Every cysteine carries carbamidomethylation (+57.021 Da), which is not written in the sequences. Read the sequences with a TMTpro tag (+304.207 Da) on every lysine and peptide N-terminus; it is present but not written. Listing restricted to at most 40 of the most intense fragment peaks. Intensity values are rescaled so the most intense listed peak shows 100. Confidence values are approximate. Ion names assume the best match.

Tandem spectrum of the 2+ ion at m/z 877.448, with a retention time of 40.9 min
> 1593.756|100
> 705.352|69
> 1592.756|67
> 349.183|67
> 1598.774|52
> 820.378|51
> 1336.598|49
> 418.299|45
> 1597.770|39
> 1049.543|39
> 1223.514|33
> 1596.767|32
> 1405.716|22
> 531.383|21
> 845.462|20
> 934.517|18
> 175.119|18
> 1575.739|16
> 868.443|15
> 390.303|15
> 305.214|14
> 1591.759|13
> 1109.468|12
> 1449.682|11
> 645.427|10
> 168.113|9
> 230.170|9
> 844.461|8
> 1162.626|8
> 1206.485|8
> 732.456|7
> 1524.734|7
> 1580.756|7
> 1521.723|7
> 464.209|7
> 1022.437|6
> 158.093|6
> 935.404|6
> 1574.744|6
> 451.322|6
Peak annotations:
- y1 +R, 175.119
- y3 +SS, 349.183
- y4 +D, 464.209
- y6 +LQ, 705.352
- y7 +D, 820.378
- y8 +D, 935.404
- y9 +S, 1022.437
- y10 +S, 1109.468
- y11 +N, 1223.514
- y12 +I, 1336.598
- b1 +L, 418.299
- b2 +I, 531.383
- b3 +N, 645.427
- b4 +S, 732.456
- b6 +SD, 934.517
- b7 +D, 1049.543
- b8 +L, 1162.626
- b10 +QD, 1405.716
- y1-NH3, 158.093
- y11-NH3, 1206.485
- a1, 390.303
- precursor-H2O 2+, 868.443
- cleaved tag, 305.214
Call: LINSSDDLQDSSR
Probability: 0.99
Modifications: only the fixed ones
Molecular formula: C65[13C]7H121N19[15N]2O29
Bonds covered: 11 of 12
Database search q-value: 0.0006
Protein: Myotubularin-related protein 12 (Mtmr12, Q80TA6)
Residues: 598-610
Residues whose order the peaks leave open: none

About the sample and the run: This one is from Mus musculus. The digest was prepared with trypsin. Acquired with HCD fragmentation.